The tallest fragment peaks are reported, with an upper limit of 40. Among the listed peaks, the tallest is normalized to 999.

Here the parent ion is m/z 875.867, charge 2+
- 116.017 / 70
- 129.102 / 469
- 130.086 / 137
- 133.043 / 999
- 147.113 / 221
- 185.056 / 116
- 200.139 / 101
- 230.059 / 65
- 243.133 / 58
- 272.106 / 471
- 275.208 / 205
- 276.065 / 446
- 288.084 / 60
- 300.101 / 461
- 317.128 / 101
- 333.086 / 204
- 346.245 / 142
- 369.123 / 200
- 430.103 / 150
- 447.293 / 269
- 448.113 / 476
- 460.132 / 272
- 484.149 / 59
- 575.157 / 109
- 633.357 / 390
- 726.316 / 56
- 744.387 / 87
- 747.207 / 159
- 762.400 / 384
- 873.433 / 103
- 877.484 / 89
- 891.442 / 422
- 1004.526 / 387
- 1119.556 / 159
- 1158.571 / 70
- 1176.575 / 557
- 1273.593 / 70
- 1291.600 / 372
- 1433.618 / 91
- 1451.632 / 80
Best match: C[Pyro-carbamidomethyl]GVC[Carbamidomethyl]DGDLEEGETAKK (0.70)
Identified fragments: a(1) 116.02 | y(1)-H2O 129.10 | y(1)-NH3 130.09 | imm C(cam) 133.04 | y(1) 147.11 | AK internal 200.14 | LE internal 243.13 | a(3) 272.11 | y(2) 275.21 | C[Carbamidomethyl]D internal 276.07 | DGD internal 288.08 | b(3) 300.10 | GVC[Carbamidomethyl] internal 317.13 | C[Carbamidomethyl]DG internal 333.09 | y(3) 346.25 | y(4) 447.29 | C[Carbamidomethyl]DGD internal 448.11 | b(4) 460.13 | b(5) 575.16 | y(6) 633.36 | y(13) 2+ 726.32 | y(7)-H2O 744.39 | b(7) 747.21 | y(7) 762.40 | y(8)-H2O 873.43 | y(8) 891.44 | y(9) 1004.53 | y(10) 1119.56 | y(11)-H2O 1158.57 | y(11) 1176.58 | y(12)-H2O 1273.59 | y(12) 1291.60 | y(13)-H2O 1433.62 | y(13) 1451.63

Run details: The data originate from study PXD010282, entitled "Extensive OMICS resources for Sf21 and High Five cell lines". The study's record names Spodoptera frugiperda and Trichoplusia ni. The sample: strain: Sf21; material: cells; extract: tryptic peptides, high pH reversed-phase prefractionated; method: MaxQuant Andromeda peak list, HCD FTMS. For digestion, trypsin was used. Fragment peaks have been charge-reduced to 1+ wherever their charge could be determined.